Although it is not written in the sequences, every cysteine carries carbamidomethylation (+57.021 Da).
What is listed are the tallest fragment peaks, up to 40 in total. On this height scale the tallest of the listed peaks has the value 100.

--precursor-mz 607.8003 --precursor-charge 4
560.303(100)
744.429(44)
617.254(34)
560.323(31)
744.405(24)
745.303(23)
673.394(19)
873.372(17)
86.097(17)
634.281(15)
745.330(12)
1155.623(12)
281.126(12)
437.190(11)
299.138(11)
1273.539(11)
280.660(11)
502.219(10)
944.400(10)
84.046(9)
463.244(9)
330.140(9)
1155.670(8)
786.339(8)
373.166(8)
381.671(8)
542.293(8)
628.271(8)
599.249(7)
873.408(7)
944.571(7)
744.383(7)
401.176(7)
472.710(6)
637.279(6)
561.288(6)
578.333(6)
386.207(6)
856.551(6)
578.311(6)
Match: SREEDQQASNQPNSIALPGTSAK
Certainty: high
Next best: none found
Modified residues: none; Molecular formula: C98H162N32O40; Calculated monoisotopic mass: 2427.1626 Da; Mass error: +3.9 ppm; Share of listed intensity explained: 76%; Bond coverage: 11 of 22; Observed mass: 2427.172 Da
What each peak is:
y5: 463.244
y6: 560.303
y6^2: 280.660
y7: 673.394
y8: 744.429
y12: 1155.623
y12^2: 578.311
b4: 502.219
b5: 617.254
b6: 745.303
b6^2: 373.166
b7: 873.372
b7^2: 437.190
b8: 944.400
b8^2: 472.710
b11: 1273.539
b11^2: 637.279
b14^2: 786.339
y6-H2O: 542.293
b5-H2O: 599.249
b11-H2O^2: 628.271
internal PNS-H2O: 281.126
internal PNS: 299.138
internal SNQ: 330.140
internal NSIA: 386.207
internal QASN: 401.176
E-H2O immonium: 84.046
L/I immonium: 86.097

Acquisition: Taxonomy: Homo sapiens. Conditions of this sample: material: induced pluripotent stem cells; strain: 32R1-P32. Digestion enzyme: trypsin. MS/MS acquired on TripleTOF 5600.